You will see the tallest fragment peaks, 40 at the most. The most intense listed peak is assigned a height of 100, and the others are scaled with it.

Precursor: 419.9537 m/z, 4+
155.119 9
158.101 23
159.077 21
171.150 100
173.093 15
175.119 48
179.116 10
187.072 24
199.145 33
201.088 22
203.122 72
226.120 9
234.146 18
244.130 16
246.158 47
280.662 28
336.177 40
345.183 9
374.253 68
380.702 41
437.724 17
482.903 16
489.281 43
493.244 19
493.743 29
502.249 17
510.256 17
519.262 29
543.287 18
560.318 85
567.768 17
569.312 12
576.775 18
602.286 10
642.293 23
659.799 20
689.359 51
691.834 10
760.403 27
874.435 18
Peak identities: 159.077 internal DA-28 | 173.093 internal AE-28 | 175.119 y1 | 179.116 y3-17^2 | 187.072 internal DA | 201.088 internal AE | 203.122 a2 | 244.130 internal KD | 246.158 y2 | 280.662 y5^2 | 336.177 y6-18^2 | 345.183 y6^2 | 374.253 y3 | 380.702 y7^2 | 437.724 y8^2 | 482.903 y13^3 | 489.281 y4 | 493.244 y9-18^2 | 502.249 y9^2 | 543.287 y5-17 | 560.318 y5 | 602.286 y11^2 | 659.799 y12^2 | 689.359 y6 | 760.403 y7 | 874.435 y8
ID: MVKDAEENAEADKAR (0.99)
Mods: none | Theoretical neutral mass: 1675.7835 Da | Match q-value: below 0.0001 | Source protein: Chaperone protein DnaK (dnaK, Q5LWJ6) | Residues: 510-524 | Species: Ruegeria pomeroyi | Measured neutral mass: 1675.786 Da | Residues the ladder does not order: M1-V2, A5-E6

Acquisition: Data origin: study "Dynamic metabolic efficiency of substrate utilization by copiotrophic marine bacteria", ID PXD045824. The study's record names Alteromonas macleodii and Ruegeria pomeroyi DSS-3. Sample details: strain: DSS-3; material: cells; medium: acetate. Digestion: trypsin. What were the spectra measured on? Orbitrap Fusion.